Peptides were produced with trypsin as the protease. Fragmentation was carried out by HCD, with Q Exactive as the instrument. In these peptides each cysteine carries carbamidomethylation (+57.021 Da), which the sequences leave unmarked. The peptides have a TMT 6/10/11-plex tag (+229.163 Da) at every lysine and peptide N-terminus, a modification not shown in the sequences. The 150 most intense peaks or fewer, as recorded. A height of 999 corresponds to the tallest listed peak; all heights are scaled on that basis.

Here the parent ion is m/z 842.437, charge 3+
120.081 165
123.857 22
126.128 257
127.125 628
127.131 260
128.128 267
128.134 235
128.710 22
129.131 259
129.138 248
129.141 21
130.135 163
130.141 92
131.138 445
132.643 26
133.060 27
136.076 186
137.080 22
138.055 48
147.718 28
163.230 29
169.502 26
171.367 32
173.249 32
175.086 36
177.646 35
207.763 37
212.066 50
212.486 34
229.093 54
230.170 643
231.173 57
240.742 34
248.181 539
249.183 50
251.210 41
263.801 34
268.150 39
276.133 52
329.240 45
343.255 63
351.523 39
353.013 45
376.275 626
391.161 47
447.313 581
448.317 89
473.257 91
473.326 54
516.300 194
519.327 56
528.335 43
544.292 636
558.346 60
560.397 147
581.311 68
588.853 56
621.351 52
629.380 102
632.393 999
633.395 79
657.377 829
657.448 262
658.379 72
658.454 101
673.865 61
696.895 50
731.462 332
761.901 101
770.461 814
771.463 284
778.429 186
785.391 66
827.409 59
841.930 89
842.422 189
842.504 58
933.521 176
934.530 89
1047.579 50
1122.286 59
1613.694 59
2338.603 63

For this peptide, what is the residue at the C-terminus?
Lysine (K)

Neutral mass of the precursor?
Neutral mass: 2524.289 Da; formula: (m/z − 1.00728) × 3.

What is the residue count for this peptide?
It has 18 residues.

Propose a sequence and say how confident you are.
ENAIIYNNNEDFQVGQAK, probability 0.99

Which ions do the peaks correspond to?
y4 (632.39) | b4 (657.38) | b5 (770.46) | intact tag (230.17) | b3 (544.29) | tag reporter (127.13) | y1 (376.28) | y2 (447.31) | tag reporter (131.14) | y5 (731.46) | b5 13C (771.46) | tag reporter (128.13) | tag reporter (127.13) | tag reporter (129.13) | tag reporter (126.13) | tag reporter (129.14) | tag reporter (128.13) | a3 (516.30) | Y immonium (136.08) | b6 (933.52) | F immonium (120.08) | tag reporter (130.14) | a4 (629.38) | tag reporter (130.14) | b2 (473.26) | y2 13C (448.32) | b6 13C (934.53) | y4 13C (633.40) | b4 13C (658.38) | y3-NH3 (558.35) | intact tag 13C (231.17) | internal NN (229.09) | internal FQ (276.13) | internal DFQ (391.16) | Y immonium 13C (137.08) | tag reporter (129.14)

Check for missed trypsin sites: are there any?
There are none.

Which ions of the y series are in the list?
y1, y2, y4 and y5.